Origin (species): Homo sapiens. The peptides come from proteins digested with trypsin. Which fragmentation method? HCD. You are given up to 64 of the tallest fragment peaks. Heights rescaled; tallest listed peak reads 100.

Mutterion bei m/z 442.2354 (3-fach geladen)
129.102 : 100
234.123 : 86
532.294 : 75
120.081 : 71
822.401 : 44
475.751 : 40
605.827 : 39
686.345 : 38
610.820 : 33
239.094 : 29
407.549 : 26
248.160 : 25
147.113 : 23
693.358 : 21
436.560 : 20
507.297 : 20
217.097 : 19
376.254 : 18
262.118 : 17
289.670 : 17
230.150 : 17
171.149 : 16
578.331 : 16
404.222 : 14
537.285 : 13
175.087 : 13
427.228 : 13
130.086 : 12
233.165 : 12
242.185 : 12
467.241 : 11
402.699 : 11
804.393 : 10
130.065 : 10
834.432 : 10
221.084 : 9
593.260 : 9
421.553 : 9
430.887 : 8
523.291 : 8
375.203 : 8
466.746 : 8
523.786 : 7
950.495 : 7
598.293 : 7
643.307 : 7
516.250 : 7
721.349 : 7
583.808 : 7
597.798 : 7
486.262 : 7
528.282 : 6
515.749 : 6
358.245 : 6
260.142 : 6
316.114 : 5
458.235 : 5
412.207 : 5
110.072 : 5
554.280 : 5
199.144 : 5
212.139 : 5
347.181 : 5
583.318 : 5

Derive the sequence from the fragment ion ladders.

The precursor ion (m/z 442.2354, charge 3+) has a neutral mass of 1323.684 Da.

y ions read from the C-terminal end; the starting point is water plus a proton (19.018):
y1 147.113: +128.095 = K
y2 248.160: +101.047 = T
y3 376.254: +128.094 = K
y4 507.297: +131.043 = M
y5 578.331: +71.034 = A
y6 693.358: +115.027 = D
y7 822.401: +129.043 = E
y8 950.495: +128.094 = K
Taking the last y ion from MH+ leaves 374.20 = a stretch that the mass alone does not identify

b series, reading in from the N-terminus, initial value a proton (1.007):
b2 262.118: +261.111 = tentatively F + N, order unknown
b3 375.203: +113.085 = L/I

These singly charged ions give only part of the sequence: {261.111}LKEDAMKTK. L = Leu or Ile.

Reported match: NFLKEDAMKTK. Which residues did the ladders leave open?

261.111 = NF (calculated 261.111)
Peptide mass: 1323.686 Da (calculated).

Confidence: confident, 99%
Peak assignments: immonium F at 120.081; y1-H2O at 129.102; y1-NH3 at 130.086; y1 at 147.113; y2-H2O at 230.150; a2 at 234.123; internal-LK at 242.185; y2 at 248.160; internal-MK at 260.142; b2 at 262.118; y5++ at 289.670; internal-EDA at 316.114; y6++ at 347.181; y3-H2O at 358.245; b3 at 375.203; y3 at 376.254; y7-H2O++ at 402.699; y10+++ at 404.222; p-NH3+++ at 436.560; y8-H2O++ at 466.746; y8-NH3++ at 467.241; y8++ at 475.751; y4 at 507.297; y9-H2O++ at 523.291; y9-NH3++ at 523.786; y9++ at 532.294; y5 at 578.331; y10++ at 605.827; y6 at 693.358; y7-H2O at 804.393; y7 at 822.401; y8 at 950.495